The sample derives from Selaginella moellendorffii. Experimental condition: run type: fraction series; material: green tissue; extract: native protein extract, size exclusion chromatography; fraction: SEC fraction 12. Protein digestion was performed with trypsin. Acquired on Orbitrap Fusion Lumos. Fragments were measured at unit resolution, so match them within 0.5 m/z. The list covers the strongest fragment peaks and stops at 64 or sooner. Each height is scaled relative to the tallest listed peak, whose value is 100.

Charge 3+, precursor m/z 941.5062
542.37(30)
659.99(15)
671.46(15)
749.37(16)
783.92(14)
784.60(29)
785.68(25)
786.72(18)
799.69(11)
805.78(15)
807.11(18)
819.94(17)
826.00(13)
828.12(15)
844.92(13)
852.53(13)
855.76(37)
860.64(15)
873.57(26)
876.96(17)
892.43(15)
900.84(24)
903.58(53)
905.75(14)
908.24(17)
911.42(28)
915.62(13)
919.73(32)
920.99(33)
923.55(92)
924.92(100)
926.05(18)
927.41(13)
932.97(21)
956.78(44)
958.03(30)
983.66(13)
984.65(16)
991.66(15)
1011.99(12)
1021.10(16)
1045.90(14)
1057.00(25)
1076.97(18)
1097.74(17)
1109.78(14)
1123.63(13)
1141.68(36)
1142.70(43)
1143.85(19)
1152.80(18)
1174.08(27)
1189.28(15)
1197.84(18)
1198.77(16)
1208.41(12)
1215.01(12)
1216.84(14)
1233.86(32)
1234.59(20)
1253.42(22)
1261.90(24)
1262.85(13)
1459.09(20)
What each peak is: 542.37 y6; 671.46 y7 +E; 784.60 y8 +I; 855.76 y9 +A; 956.78 y10 +T; 1142.70 y12 +SV; 915.62 y18^2+; 1216.84 y24^2+; 903.58 y26^3+ +KF; 749.37 b13^2+; 805.78 b14^2+ +L; 984.65 b18^2+; 1076.97 b20^2+ +AI; 1197.84 b22^2+ +EL; 1261.90 b24^2+ +AG; 1143.85 y12 iso1
Candidate: DKFPAISYADLFQLASVTAIELAGGPK
Confidence in the match: 90%
Elemental formula: C131H204N30O39
Intensity explained: 28%
Cleavages seen: 13 of 26
Order not shown by the fragments: K2-F3, P4-A9, D10-Q13, S16-V17, A23-G24, G25-K27